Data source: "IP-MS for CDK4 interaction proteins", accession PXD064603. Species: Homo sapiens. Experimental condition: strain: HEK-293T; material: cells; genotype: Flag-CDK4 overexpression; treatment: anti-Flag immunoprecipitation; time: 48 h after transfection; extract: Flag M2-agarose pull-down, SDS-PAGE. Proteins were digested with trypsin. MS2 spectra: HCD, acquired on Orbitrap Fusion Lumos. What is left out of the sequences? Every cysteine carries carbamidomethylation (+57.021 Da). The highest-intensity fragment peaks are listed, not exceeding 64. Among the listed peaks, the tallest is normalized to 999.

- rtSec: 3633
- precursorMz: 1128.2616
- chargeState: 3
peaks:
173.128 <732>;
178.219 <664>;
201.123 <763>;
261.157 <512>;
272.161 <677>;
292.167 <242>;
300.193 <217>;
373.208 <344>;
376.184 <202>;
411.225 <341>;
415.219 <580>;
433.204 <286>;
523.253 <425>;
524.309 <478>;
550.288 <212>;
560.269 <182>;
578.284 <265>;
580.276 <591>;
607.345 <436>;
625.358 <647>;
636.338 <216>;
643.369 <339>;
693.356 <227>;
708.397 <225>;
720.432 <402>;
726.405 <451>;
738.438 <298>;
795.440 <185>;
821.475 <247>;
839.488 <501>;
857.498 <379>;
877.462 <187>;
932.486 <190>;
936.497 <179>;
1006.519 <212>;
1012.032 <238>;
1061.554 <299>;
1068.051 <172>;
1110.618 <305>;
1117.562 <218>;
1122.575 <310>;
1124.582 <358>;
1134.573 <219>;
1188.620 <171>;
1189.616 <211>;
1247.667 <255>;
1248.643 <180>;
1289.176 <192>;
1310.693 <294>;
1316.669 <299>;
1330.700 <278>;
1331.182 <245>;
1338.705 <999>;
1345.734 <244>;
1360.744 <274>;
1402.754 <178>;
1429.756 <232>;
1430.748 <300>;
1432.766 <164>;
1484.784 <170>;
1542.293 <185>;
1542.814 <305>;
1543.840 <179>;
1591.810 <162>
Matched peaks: no assignments
Possible identities: unidentified
Measured neutral mass: 3381.763 Da